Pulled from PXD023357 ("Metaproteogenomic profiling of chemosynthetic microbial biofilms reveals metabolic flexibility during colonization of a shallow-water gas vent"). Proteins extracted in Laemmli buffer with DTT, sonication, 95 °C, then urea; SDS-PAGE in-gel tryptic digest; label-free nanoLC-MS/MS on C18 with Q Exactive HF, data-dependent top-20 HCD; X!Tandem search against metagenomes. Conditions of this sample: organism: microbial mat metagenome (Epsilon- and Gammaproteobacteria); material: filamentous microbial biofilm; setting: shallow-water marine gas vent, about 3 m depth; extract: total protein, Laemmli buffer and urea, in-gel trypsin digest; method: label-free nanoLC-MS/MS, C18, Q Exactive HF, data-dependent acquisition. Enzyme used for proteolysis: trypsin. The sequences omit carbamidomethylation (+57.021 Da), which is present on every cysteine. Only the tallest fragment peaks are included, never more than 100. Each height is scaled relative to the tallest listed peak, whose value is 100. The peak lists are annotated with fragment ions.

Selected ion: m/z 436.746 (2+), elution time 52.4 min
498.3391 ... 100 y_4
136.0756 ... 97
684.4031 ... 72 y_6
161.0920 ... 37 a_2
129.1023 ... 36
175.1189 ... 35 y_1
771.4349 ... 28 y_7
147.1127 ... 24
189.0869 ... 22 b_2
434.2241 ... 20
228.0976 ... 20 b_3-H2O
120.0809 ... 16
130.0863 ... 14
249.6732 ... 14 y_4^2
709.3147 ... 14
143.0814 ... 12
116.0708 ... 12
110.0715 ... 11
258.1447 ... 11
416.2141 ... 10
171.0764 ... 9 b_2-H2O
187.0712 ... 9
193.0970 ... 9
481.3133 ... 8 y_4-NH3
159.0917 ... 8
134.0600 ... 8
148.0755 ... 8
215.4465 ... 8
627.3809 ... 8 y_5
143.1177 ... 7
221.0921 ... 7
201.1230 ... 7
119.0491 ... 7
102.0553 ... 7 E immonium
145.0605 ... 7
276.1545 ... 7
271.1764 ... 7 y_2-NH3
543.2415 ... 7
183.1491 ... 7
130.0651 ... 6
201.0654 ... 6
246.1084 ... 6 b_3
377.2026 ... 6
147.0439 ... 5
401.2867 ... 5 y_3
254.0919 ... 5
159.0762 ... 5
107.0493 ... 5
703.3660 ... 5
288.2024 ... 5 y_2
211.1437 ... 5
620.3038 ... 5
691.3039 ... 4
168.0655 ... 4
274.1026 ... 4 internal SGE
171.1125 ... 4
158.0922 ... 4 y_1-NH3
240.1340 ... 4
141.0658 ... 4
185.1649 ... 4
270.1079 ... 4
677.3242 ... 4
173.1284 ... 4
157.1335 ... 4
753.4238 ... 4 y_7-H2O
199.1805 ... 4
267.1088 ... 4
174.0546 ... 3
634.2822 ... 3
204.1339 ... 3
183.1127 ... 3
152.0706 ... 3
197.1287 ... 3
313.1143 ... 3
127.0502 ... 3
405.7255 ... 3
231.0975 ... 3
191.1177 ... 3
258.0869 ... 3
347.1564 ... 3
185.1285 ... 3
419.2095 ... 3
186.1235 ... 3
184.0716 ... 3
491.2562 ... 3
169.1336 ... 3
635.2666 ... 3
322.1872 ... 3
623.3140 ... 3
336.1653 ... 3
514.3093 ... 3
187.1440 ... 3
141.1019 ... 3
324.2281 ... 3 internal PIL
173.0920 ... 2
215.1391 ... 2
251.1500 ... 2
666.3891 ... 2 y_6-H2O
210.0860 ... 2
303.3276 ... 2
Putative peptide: TSGEPILR
Confidence in the match: confident, 98%
Elemental formula: C37H65N11O13
Cleavages seen: 7 of 7
Order taken from the database: none